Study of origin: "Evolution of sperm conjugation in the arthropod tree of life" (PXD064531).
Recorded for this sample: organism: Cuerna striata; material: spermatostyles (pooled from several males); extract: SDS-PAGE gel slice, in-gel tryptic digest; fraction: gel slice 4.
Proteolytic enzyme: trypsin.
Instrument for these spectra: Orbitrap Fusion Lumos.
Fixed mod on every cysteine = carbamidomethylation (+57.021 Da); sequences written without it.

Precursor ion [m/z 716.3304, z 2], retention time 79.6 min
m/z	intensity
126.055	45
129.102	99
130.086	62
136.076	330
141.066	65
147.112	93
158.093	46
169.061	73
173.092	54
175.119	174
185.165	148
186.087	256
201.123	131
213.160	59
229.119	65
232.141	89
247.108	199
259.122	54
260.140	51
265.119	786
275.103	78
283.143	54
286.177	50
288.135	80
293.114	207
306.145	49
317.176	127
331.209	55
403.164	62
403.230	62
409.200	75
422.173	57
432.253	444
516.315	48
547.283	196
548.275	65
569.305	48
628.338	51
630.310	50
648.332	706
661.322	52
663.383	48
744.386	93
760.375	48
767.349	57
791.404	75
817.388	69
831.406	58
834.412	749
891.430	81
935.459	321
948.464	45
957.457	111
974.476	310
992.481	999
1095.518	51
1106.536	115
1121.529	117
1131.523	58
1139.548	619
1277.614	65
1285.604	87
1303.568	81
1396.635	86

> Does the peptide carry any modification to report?
The answer is no.

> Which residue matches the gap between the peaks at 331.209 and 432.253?
Observed difference: 101.044. Matching residue: threonine (T). Residue mass: 101.048.

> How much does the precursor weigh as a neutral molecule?
Evaluating 2 × (m/z − 1.00728) gives 1430.646 Da.

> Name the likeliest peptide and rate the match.
EYFGTWTDTVGR
Match probability: 99%

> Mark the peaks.
136.076: immonium Y, 158.093: y1-NH3, 175.119: y1, 201.123: int(TV), 232.141: y2, 260.140: int(TW-CO), 265.119: a2, 275.103: b2-H2O, 288.135: int(TW), 293.114: b2, 306.145: int(FGT), 331.209: y3, 403.164: int(WTD), 409.200: y7-NH3++, 422.173: b3-H2O, 432.253: y4, 547.283: y5, 648.332: y6, 817.388: y7-NH3, 834.412: y7, 935.459: y8, 974.476: y9-H2O, 992.481: y9, 1121.529: y10-H2O, 1139.548: y10

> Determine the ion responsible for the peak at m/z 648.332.
Assignment for m/z 648.332: y6, i.e. the last 6 residues (TDTVGR), charge 1+.

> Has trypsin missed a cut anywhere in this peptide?
Zero missed sites.

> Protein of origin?
Gelsolin-like domain-containing protein (g.31473, A0A1B6FSB5, Cuerna arida), residues 180 to 191 (other genes whose proteins hold it: 1).

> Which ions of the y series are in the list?
y1, y2, y3, y4, y5, y6, y7, y8, y9 and y10.